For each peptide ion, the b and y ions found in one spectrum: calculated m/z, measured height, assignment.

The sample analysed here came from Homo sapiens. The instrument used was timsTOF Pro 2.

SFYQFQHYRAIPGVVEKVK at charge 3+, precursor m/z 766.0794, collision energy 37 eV
398.171(46%)(b3) 428.269(79%)(y8^2+) 629.294(52%)(b9^2+) 721.354(46%)(b11^2+) 748.441(66%)(y13^2+) 758.477(34%)(y7) 812.470(67%)(y14^2+) 855.530(73%)(y8) 886.004(58%)(y15^2+) 897.460(15%)(b15^2+)
938.416(26%)(b7) 950.034(100%)(y16^2+) 961.981(84%)(b16^2+) 968.614(37%)(y9) 1031.565(47%)(y17^2+) 1441.701(42%)(b11)

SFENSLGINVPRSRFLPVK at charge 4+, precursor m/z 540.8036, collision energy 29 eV
235.108(35%)(b2) 343.234(40%)(y3) 364.150(47%)(b3) 456.318(49%)(y4) 478.193(33%)(b4) 550.340(46%)(y9^2+) 565.225(34%)(b5) 656.896(47%)(y11^2+) 713.438(35%)(y12^2+) 741.949(100%)(y13^2+)
798.491(95%)(y14^2+) 842.007(53%)(y15^2+) 899.028(51%)(y16^2+)

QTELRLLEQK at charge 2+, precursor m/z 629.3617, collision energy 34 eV
230.114(61%)(b2) 275.171(29%)(y2) 404.214(28%)(y3) 517.298(39%)(y4) 628.341(29%)(b5) 630.382(40%)(y5) 741.425(43%)(b6) 786.483(85%)(y6) 854.509(55%)(b7) 899.567(41%)(y7)
983.552(100%)(b8) 1028.610(18%)(y8) 1111.611(21%)(b9) 1129.658(25%)(y9)

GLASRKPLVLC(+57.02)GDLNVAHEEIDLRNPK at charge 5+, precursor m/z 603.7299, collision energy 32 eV
242.150(14%)(b3) 244.166(6%)(y2) 314.200(100%)(y5^2+) 329.182(13%)(b4) 355.719(20%)(b7^2+) 358.208(25%)(y3) 371.714(14%)(y6^2+) 412.261(17%)(b8^2+) 428.256(15%)(y7^2+) 461.795(19%)(b9^2+)
485.283(23%)(b5) 492.777(7%)(y8^2+) 514.310(8%)(y4) 518.337(22%)(b10^2+) 557.299(15%)(y9^2+) 598.353(25%)(b11^2+) 613.378(16%)(b6) 625.828(27%)(y10^2+) 626.863(18%)(b12^2+) 627.394(16%)(y5)
661.347(60%)(y11^2+) 684.377(49%)(b13^2+) 710.431(10%)(b7) 710.881(32%)(y12^2+) 740.919(29%)(b14^2+) 742.421(22%)(y6) 767.902(10%)(y13^2+) 797.940(22%)(b15^2+) 823.515(25%)(b8) 824.444(20%)(y14^2+)
847.475(23%)(b16^2+) 855.505(10%)(y7) 881.958(30%)(y15^2+) 882.993(15%)(b17^2+) 910.469(59%)(y16^2+) 922.583(18%)(b9) 951.523(12%)(b18^2+) 984.547(21%)(y8) 990.484(26%)(y17^2+) 1035.667(18%)(b10)
1047.026(11%)(y18^2+) 1096.560(17%)(y19^2+) 1113.590(11%)(y9) 1194.621(3%)(b22^2+) 1195.698(1%)(b11) 1250.649(9%)(y10) 1252.719(8%)(b12) 1321.686(12%)(y11) 1367.746(12%)(b13)

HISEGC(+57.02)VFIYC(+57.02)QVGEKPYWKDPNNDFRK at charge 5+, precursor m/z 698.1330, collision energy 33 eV
338.182(19%)(b3) 342.642(32%)(b6^2+) 392.176(28%)(b7^2+) 397.201(29%)(y6^2+) 445.728(60%)(y7^2+) 450.282(37%)(y3) 465.711(22%)(b8^2+) 467.225(28%)(b4) 503.241(15%)(y8^2+) 522.253(32%)(b9^2+)
524.246(20%)(b5) 603.784(31%)(b10^2+) 660.328(49%)(y10^2+) 684.277(58%)(b6) 783.345(100%)(b7) 790.386(25%)(y12^2+) 793.395(6%)(y6) 854.434(42%)(y13^2+) 890.448(31%)(y7) 918.955(21%)(y14^2+)
930.414(49%)(b8) 947.466(18%)(y15^2+) 997.000(31%)(y16^2+) 1005.475(15%)(y8) 1043.498(23%)(b9) 1061.029(23%)(y17^2+) 1133.570(6%)(y9) 1141.045(15%)(y18^2+)